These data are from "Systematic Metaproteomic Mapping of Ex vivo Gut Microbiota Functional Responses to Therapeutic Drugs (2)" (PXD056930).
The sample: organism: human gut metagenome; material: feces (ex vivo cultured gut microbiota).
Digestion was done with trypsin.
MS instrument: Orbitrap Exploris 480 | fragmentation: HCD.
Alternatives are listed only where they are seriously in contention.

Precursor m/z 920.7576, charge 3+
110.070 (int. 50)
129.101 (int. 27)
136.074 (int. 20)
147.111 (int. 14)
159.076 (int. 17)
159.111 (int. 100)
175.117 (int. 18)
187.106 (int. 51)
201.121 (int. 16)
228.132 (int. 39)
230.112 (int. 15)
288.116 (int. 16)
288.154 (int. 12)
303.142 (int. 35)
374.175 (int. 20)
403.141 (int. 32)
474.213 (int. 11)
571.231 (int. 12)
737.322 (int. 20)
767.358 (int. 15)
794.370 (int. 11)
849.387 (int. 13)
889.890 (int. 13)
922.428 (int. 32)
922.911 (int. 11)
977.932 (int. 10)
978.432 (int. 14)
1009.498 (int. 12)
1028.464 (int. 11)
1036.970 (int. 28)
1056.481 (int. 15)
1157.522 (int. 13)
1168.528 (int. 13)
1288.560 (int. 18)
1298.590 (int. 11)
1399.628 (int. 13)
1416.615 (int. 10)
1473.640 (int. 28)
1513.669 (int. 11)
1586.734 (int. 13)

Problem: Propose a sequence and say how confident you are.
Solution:
* SVTGEDVTQEQLGGAMTHNSTSGVAHF: confident

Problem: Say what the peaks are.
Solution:
110.07,imm H
159.08,int TG
159.11,a2
187.11,b2
201.12,int VT
228.13,int LGG
230.11,int TQ
288.12,int TGE
288.15,b3
303.14,y2
374.18,y3
403.14,int TGED
474.21,b5
571.23,b6-H2O
737.32,y15 2+
849.39,y17-NH3 2+
977.93,y19-NH3 2+
978.43,b19 2+
1028.46,y20-NH3 2+
1036.97,y20 2+
1056.48,y10
1157.52,y11
1288.56,y12
1416.62,y14
1473.64,y15
1586.73,y16

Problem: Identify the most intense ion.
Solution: m/z 159.111 is identified as a2, representing the first 2 residues (SV), charge 1+, minus CO.

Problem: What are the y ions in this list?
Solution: y2, y3, y10, y11, y12, y14, y15, y16 and y20.